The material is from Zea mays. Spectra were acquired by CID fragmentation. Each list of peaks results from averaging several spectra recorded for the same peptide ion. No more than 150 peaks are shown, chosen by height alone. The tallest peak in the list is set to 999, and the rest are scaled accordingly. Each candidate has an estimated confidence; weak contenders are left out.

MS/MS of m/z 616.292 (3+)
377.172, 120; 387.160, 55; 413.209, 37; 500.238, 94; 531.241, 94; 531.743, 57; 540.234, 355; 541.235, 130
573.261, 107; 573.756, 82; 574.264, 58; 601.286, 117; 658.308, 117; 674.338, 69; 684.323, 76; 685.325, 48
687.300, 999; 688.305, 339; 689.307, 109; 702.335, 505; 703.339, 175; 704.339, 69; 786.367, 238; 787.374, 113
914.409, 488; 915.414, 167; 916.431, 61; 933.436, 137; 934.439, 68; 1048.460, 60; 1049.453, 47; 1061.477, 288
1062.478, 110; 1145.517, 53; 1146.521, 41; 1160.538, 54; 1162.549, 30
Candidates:
  DRDITTPDFVFYSDR: very strong
Modified residues: none
Monoisotopic mass: 1845.8533 Da
Bonds covered: 10 of 14
Residues whose order the peaks leave open: D1-D3, S13-R15
Labelled peaks:
| m/z | ion |
|---|---|
| 377.172 | y3 |
| 387.160 | b3 |
| 500.238 | b4 |
| 531.241 | b9++ |
| 531.743 | b9++ iso1 |
| 540.234 | y4 |
| 541.235 | y4 iso1 |
| 573.261 | y9++ |
| 573.756 | y9++ iso1 |
| 574.264 | y9++ iso2 |
| 601.286 | b5 |
| 674.338 | a6 |
| 684.323 | b6-H2O |
| 685.325 | b6-H2O iso1 |
| 687.300 | y5 |
| 688.305 | y5 iso1 |
| 689.307 | y5 iso2 |
| 702.335 | b6 |
| 703.339 | b6 iso1 |
| 704.339 | b6 iso2 |
| 786.367 | y6 |
| 787.374 | y6 iso1 |
| 914.409 | b8 |
| 915.414 | b8 iso1 |
| 916.431 | b8 iso2 |
| 933.436 | y7 |
| 934.439 | y7 iso1 |
| 1048.460 | y8 |
| 1049.453 | y8 iso1 |
| 1061.477 | b9 |
| 1062.478 | b9 iso1 |
| 1145.517 | y9 |
| 1146.521 | y9 iso1 |
| 1160.538 | b10 |